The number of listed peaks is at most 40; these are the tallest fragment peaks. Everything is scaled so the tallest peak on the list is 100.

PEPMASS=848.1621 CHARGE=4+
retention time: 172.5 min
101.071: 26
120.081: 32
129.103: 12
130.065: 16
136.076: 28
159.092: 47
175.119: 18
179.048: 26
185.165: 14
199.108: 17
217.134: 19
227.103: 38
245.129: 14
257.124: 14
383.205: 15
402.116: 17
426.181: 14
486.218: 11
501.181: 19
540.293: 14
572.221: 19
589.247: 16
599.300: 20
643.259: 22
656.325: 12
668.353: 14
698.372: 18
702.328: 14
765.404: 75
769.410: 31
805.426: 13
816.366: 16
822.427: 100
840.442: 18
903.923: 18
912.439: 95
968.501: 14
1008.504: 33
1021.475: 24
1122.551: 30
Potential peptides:
1. IVQEEVAAQQPEPFPPC(+57.02)AYLNWGPGAAFFR	0.90
Modifications: carbamidomethylation on C17 | Chemical formula: C158H225N39O43S | Calculated mass: 3388.6339 Da | Precursor mass error: -4.3 ppm | Bonds covered: 13 of 29 | Source protein: Transglutaminase-like domain-containing protein (DPMN_165243, A0A9D4EVQ6) | Position in protein: 948-977 | Observed mass: 3388.619 Da | Order not shown by the fragments: I1-E5, Q10-F14, P15-L20, G25-A26, A27-F29
Identified fragments:
m/z 101.071: imm Q
m/z 120.081: imm F
m/z 136.076: imm Y
m/z 159.092: imm W
m/z 175.119: y1+
m/z 185.165: a2+
m/z 199.108: PE-CO internal
m/z 217.134: PF-CO internal
m/z 227.103: PE internal
m/z 245.129: PF internal
m/z 257.124: QQ internal
m/z 383.205: y7++
m/z 426.181: PPC(+57.02)A internal
m/z 486.218: VQEE internal
m/z 540.293: y4+
m/z 589.247: PPC(+57.02)AY internal
m/z 599.300: b5+
m/z 668.353: y6+
m/z 698.372: b6+
m/z 702.328: PPC(+57.02)AYL internal
m/z 765.404: y7+
m/z 769.410: b7+
m/z 822.427: y8+
m/z 840.442: b8+
m/z 903.923: y16-NH3++
m/z 912.439: y16++
m/z 968.501: b9+
m/z 1008.504: y9+
m/z 1122.551: y10+

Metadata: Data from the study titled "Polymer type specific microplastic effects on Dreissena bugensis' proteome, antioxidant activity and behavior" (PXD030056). The sample was taken from Dreissena rostriformis bugensis. Conditions of this sample: material: digestive gland. Protease used: trypsin. Data were collected on Q Exactive HF-X.